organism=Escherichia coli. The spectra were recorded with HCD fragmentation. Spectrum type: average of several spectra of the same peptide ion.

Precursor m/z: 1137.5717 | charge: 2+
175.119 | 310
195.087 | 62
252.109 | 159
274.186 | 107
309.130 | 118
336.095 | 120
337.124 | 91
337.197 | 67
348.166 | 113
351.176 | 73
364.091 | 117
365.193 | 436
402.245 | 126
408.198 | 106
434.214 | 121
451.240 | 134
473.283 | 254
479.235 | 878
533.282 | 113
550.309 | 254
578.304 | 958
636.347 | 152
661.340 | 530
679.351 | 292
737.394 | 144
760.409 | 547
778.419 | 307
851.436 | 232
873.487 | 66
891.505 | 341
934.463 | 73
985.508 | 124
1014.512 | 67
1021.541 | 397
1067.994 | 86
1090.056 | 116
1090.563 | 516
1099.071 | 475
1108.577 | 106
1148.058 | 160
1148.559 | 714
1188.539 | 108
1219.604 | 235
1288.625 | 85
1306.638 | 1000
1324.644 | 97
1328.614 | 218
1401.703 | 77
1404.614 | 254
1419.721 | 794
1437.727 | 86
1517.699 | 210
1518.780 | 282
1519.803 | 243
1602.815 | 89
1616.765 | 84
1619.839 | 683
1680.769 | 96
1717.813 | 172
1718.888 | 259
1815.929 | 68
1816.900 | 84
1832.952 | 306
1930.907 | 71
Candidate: [Carboxymethyl]-LGH[Carboxymethyl]NVTVISESGINTYAQVR
Confidence: very high, 99%
Elemental formula: C97H156N28O35
Calculated mass: 2273.1288 Da
Intensity explained: 43%
Backbone bonds with an ion: 11 of 19
Source protein: Tryptophan biosynthesis protein TrpCF (trpC, P00909)
Protein's organism: Escherichia coli
Ions assigned:
ion	m/z
y1+	175.12
y2+	274.19
y3+	402.25
y4+	473.28
y5+	636.35
y6+	737.39
y7+	851.44
y18-H2O++	1014.51
y9+	1021.54
y10-H2O+	1090.56
y10+	1108.58
b10-H2O+	1148.56
y11-H2O+	1219.60
y12-H2O+	1306.64
y12+	1324.64
y13-H2O+	1419.72
y13+	1437.73
y14-H2O+	1518.78
y14-H2O+ isotope	1519.80
y15-H2O+	1619.84
y17-H2O+	1832.95